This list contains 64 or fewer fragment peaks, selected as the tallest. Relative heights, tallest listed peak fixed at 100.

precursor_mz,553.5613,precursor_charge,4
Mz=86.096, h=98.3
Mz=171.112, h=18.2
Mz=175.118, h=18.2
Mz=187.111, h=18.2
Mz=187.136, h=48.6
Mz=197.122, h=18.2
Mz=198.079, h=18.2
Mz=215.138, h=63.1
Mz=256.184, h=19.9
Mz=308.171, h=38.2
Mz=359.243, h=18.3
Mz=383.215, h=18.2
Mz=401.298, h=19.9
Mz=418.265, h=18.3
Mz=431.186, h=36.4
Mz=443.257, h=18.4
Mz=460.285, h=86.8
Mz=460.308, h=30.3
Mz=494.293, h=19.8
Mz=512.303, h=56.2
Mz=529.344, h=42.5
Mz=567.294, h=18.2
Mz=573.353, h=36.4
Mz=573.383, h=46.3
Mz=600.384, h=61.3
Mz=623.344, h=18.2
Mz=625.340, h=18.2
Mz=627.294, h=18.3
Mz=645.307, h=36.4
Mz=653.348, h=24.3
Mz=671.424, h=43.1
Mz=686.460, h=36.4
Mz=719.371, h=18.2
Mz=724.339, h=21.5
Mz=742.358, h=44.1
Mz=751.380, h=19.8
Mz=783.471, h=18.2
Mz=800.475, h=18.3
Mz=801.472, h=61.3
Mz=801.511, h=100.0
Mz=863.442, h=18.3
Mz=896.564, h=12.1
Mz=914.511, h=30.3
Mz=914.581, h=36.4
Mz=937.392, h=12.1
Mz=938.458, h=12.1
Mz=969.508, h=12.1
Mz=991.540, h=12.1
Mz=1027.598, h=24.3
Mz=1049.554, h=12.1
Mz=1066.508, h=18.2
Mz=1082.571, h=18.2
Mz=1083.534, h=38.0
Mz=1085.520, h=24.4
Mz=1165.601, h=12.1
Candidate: TLESVDPLGGLNTIDILTAIR - 99%
Formula: C97H167N25O33 | Calculated mass: 2210.2158 Da | Share of listed intensity explained: 37% | Bond coverage: 11 of 20 | Protein: Dynamin-1-like protein (DNM1L, O00429) | Measured neutral mass: 2210.216 Da | Order not fixed by the main ion series: T1-L2, E3-D6, L8-G10, N12-T13, A19-I20
Peak assignments: 86.096 -> Imm-L/I; 175.118 -> y1; 215.138 -> b2; 359.243 -> y3; 443.257 -> y4-NH3; 460.285 -> y4; 627.294 -> b6-H2O; 645.307 -> b6; 686.460 -> y6; 724.339 -> b7-H2O; 742.358 -> b7; 783.471 -> y7-H2O; 801.472 -> y7; 896.564 -> y8-H2O; 914.581 -> y8; 969.508 -> b10; 1082.571 -> b11

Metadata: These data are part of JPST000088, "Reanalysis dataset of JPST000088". Taxon: Homo sapiens. Proteolysis: trypsin. Instrument of acquisition: TripleTOF 5600.